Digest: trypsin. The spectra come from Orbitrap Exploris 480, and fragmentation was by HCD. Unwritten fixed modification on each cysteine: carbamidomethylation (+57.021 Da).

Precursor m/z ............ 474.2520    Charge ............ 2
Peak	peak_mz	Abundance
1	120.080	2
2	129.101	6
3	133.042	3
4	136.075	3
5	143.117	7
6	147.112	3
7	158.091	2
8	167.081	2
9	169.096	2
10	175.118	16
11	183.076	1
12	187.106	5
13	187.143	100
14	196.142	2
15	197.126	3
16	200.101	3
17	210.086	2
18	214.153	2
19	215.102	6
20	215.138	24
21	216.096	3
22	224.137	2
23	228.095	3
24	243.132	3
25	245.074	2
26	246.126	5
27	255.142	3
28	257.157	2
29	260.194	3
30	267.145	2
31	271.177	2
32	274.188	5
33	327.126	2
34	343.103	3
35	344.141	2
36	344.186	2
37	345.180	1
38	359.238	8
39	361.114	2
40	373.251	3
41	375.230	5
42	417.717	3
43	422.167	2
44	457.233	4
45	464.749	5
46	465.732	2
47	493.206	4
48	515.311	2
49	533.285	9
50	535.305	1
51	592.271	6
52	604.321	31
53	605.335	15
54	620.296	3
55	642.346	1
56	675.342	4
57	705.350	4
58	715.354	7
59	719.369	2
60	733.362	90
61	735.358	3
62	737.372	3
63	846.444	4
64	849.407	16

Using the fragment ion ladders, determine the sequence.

The precursor, m/z 474.2520 with charge state 2+, has neutral mass 946.489 Da.

y series read C-terminus first; origin at water plus a proton (19.018):
y1 175.118: +156.100 = R
y2 274.188: +99.070 = V
y3 373.251: +99.063 = V
y4 533.285: +160.034 = C(+57.02)
y5 604.321: +71.036 = A
y6 733.362: +129.041 = E
y7 846.444: +113.082 = L/I
Whole peptide (MH+) minus the last y ion: 101.05 = T

The peptide TLEACVVR is the match, with a theoretical mass of 946.491 Da. Note that the steps do not separate L from I.

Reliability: 99%
Labelled peaks: y1 (175.118); y2 (274.188); y3 (373.251); y4 (533.285); y4²⁺ (267.145); y5 (604.321); y6 (733.362); y7 (846.444); b2 (215.138); y1-NH3 (158.091); y2-NH3 (257.157); y6-H2O (715.354); b2-H2O (197.126); a2 (187.143); precursor-NH3²⁺ (465.732); internal-LE (243.132); internal-EAC-H2O (343.103); internal-EAC (361.114); immonium C(cam) (133.042)